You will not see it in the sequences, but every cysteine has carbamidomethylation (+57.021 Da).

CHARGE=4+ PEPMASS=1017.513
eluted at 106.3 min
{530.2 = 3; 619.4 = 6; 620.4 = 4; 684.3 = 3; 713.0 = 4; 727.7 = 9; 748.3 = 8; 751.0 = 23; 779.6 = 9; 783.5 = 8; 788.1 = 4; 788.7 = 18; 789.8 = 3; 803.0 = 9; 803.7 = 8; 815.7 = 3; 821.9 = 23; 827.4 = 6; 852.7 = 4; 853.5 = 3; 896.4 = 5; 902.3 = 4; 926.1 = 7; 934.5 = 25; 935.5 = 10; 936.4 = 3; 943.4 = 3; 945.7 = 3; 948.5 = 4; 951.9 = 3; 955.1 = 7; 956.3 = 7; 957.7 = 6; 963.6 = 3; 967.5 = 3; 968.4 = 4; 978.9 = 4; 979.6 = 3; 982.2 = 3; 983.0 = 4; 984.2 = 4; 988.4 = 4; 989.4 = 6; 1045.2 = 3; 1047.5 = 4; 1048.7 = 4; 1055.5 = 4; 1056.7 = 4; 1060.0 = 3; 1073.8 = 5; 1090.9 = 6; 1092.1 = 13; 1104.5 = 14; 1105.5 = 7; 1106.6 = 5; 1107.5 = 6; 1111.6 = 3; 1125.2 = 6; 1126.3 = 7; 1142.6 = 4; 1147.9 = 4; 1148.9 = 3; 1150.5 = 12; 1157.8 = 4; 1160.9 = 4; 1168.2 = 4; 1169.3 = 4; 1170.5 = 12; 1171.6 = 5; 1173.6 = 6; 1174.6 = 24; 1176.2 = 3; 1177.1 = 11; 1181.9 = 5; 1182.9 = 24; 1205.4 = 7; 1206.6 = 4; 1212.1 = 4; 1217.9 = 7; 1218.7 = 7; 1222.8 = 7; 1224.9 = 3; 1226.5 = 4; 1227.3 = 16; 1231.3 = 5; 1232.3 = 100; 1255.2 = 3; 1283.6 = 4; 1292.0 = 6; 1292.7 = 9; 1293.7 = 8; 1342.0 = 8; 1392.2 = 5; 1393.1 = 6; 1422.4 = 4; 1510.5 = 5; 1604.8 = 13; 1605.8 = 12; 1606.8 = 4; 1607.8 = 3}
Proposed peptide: DSRGNPTVEVDLTTETGIHRAIVPSGASTGIWEALEMR isolated at M+1 (prob. 0.70); DSRGNPTVEVDLTTETGIHR[+0.9840]AIVPSGASTGIWEALEMR (prob. 0.15)
The extra dalton could be deamidation or an isotope peak.
Source protein: Enolase 1-1 (eno101, P40370)
Residues: 13-50
Protein's organism: Schizosaccharomyces pombe
Peak assignments, assuming the first:
y(5): 619.4
y(20)+++: 727.7
y(6): 748.3
b(21)+++: 751.0
b(22)+++: 788.7
y(15)++: 803.0
b(8): 827.4
y(7): 934.5
y(7) M+1: 935.5
b(9): 956.3
y(8): 1047.5
b(10): 1055.5
y(9): 1104.5
y(9) M+1: 1105.5
b(11): 1170.5
b(11) M+1: 1171.6
y(22)++: 1176.2
b(12): 1283.6
y(11): 1292.7
y(11) M+1: 1293.7
y(25)++: 1342.0
y(26)++: 1392.2
y(15): 1604.8
y(15) M+1: 1605.8

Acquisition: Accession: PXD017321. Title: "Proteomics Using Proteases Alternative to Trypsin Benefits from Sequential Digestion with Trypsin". Organism of origin: Schizosaccharomyces pombe OY26. Recorded for this sample: strain: oy26; material: whole cell lysate; extract: in-gel digest with AspN. Protease for the digest: Asp-N. Measured on LTQ Orbitrap Elite (CID). Fragment tolerance: 0.5 m/z.